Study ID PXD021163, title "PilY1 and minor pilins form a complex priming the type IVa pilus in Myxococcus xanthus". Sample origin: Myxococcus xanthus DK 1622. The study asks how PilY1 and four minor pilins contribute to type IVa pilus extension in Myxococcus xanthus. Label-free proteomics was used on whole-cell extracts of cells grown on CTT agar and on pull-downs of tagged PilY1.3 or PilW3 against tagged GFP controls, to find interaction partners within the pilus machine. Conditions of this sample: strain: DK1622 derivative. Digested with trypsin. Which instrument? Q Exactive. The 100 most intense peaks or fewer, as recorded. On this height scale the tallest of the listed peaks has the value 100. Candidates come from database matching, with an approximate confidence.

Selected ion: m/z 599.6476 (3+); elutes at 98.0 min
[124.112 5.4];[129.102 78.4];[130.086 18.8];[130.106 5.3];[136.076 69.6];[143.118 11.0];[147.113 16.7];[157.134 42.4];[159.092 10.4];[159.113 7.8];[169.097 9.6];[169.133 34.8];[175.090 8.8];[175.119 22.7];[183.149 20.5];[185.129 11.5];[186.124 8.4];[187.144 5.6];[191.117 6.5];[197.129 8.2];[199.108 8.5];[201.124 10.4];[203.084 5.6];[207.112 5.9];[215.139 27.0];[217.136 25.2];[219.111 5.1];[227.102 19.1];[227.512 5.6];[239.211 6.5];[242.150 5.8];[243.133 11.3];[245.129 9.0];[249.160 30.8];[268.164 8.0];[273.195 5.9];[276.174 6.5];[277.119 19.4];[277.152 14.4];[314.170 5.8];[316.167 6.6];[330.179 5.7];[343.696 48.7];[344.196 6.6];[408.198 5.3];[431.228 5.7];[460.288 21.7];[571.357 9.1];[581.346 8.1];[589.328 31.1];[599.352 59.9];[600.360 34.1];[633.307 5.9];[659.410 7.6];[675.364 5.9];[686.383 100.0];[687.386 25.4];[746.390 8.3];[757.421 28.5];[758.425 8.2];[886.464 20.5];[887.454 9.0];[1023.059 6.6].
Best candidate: YLMALTAFEAPELTAR
How sure: high
Monoisotopic mass: 1795.9179 Da; Error: +1.7 ppm; Matched intensity: 61%; Cleavages seen: 8 of 15; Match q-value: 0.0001; From protein: Aminopeptidase (MXAN_6822, Q1CXD4); Taxon: Myxococcus xanthus; Order not shown by the fragments: Y1-L2, A4-F8, L13-A15
Fragment assignments: [(136.076, "immonium Y"), (157.134, "int. AL-CO"), (169.097, "int. AP"), (175.090, "int. MA-CO"), (175.119, "y1"), (185.129, "int. AL"), (187.144, "int. LT-CO"), (191.117, "int. AF-CO"), (197.129, "int. LT-H2O"), (199.108, "int. PE-CO"), (203.084, "int. MA"), (215.139, "int. LT"), (217.136, "int. LM-CO"), (219.111, "int. AF"), (227.102, "int. PE"), (243.133, "int. EL"), (245.129, "int. LM"), (249.160, "a2"), (277.119, "int. FE"), (277.152, "b2"), (316.167, "int. LMA"), (330.179, "y3-NH3"), (343.696, "y6 2+"), (344.196, "y6 2+ M+1"), (408.198, "b3"), (460.288, "y4"), (589.328, "y5"), (686.383, "y6"), (687.386, "y6 M+1"), (746.390, "b7-H2O"), (757.421, "y7"), (758.425, "y7 M+1"), (886.464, "y8")]